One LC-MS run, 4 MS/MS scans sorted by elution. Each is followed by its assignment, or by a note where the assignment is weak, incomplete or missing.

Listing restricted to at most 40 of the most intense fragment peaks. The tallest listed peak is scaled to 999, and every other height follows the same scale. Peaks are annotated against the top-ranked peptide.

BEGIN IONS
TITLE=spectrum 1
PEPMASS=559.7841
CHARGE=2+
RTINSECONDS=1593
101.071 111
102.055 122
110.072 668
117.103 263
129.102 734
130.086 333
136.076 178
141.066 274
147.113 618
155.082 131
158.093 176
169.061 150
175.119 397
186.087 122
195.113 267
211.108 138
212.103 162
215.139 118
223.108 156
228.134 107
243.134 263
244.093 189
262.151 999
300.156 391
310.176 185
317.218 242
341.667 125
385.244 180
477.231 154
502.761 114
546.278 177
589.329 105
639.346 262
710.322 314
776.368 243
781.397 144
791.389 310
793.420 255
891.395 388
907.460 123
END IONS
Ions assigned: [(129.102, "y1-18"), (130.086, "y1-17"), (147.113, "y1"), (212.103, "b3"), (502.761, "y12^2"), (639.346, "y7"), (793.420, "y9"), (907.460, "y11")]
Likeliest peptide: GGPGGPGPP(+15.99)GPAGK
Assignment confidence: 30%

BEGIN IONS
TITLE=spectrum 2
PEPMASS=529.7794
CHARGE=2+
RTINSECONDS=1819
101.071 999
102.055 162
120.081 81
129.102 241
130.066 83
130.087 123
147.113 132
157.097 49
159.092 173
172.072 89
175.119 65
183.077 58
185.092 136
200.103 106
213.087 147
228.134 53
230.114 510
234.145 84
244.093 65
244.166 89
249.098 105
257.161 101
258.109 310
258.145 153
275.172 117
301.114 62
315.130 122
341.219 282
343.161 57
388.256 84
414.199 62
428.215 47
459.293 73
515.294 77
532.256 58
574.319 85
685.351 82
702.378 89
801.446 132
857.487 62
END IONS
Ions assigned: [(101.071, "a1"), (129.102, "y1-18"), (130.087, "y1-17"), (147.113, "y1"), (244.093, "b2"), (257.161, "y2-18"), (258.145, "y2-17"), (275.172, "y2"), (315.130, "internal ADQ"), (388.256, "y3"), (428.215, "b4"), (685.351, "y6-17"), (702.378, "y6")]
Likeliest peptide: QDIADQLQK
Assignment confidence: 99%
Mass error: +3.6 ppm | Organism: Equus caballus

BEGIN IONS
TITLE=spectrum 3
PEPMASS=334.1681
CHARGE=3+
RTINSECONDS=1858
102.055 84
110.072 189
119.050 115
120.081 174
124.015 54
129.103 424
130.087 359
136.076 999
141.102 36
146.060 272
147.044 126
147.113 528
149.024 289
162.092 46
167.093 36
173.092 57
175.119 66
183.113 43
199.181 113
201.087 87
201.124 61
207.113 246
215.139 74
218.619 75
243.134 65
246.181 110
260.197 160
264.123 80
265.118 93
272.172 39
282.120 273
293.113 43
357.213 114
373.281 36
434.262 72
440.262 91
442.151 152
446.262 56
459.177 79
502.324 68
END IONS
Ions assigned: [(102.055, "imm(E)"), (110.072, "imm(H)"), (129.103, "y1-18"), (130.087, "y1-17"), (147.113, "y1"), (246.181, "y2"), (282.120, "b2"), (357.213, "y3-18"), (442.151, "b3"), (446.262, "y4")]
Likeliest peptide: (+57.02)-SHC(+57.02)IAEVK
Assignment confidence: 55%
Other contenders: SH(+57.02)C(+57.02)IAEVK, probability 20%
Localization is not certain.

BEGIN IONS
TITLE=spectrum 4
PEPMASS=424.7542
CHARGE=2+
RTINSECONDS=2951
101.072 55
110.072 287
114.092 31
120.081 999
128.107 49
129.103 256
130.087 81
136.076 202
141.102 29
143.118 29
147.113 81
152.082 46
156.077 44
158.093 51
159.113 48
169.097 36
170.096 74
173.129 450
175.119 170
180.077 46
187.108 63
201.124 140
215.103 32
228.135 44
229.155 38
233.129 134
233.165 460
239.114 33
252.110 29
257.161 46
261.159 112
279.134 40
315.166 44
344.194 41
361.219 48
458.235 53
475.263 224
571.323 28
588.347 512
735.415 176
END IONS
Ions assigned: [(120.081, "imm(F)"), (158.093, "y1-17"), (159.113, "internal SV-28"), (169.097, "internal SV-18"), (175.119, "y1"), (187.108, "internal SV"), (228.135, "internal LN"), (233.165, "a2"), (257.161, "y2-17"), (261.159, "b2"), (315.166, "internal LNS"), (344.194, "y3-17"), (361.219, "y3"), (458.235, "y4-17"), (475.263, "y4"), (571.323, "y5-17"), (588.347, "y5"), (735.415, "y6")]
Likeliest peptide: LFLNSVR
Assignment confidence: 99%
Mass error: +2.7 ppm | Organism: Equus caballus

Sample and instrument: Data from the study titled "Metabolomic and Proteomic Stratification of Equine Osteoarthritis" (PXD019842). This one is from Equus caballus. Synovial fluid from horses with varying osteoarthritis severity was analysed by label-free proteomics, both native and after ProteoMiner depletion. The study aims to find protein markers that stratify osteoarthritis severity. Sample conditions: material: synovial fluid; extract: ProteoMiner depleted. Cleavage enzyme: trypsin. What were the spectra measured on? Q Exactive.